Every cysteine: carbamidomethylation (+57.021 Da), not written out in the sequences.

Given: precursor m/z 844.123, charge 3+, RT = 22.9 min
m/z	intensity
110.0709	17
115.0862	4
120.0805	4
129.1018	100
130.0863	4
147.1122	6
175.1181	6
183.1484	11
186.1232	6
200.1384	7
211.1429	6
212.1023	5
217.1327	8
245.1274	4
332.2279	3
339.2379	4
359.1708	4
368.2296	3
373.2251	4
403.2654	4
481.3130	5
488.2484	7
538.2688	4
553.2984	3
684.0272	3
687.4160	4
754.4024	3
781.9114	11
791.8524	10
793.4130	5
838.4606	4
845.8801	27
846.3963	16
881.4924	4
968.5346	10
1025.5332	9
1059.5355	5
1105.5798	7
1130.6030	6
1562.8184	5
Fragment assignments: 147.11 y1 +K | 332.23 y3 +GK | 403.27 y4 +A | 687.42 y8 | 881.49 y10 +GH | 968.53 y11 +S | 1105.58 y12 +H | 553.30 y12 2+ | 781.91 y16 2+ | 1025.53 y20 2+ | 1130.60 y22 2+ +PL | 368.23 b4 | 481.31 b5 +L | 129.10 y1-H2O | 130.09 y1-NH3 | 115.09 a2 | 838.46 prec-NH3 3+ | 339.24 internal-KPL | 359.17 internal-PNF | 373.23 internal-PFK | 488.25 internal-PFKD | 110.07 H immonium | 120.08 F immonium
Peptide: AAKPLPFKDPNFVHSGHGGAVAGKK (prob. 90%)
Formula: C116H180N34O30; Calculated mass: 2529.3605 Da; Bonds covered: 11 of 24; Organism: Homo sapiens; Precursor neutral mass: 2529.347 Da

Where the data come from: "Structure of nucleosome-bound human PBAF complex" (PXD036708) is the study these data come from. The biological source of the sample is Homo sapiens. Experimental condition: strain: Expi293F; material: purified recombinant PBAF complex bound to acetylated nucleosome; treatment: DSS cross-linking with ADP-BeF3. Protease for the digest: trypsin. Acquisition: HCD on Q Exactive.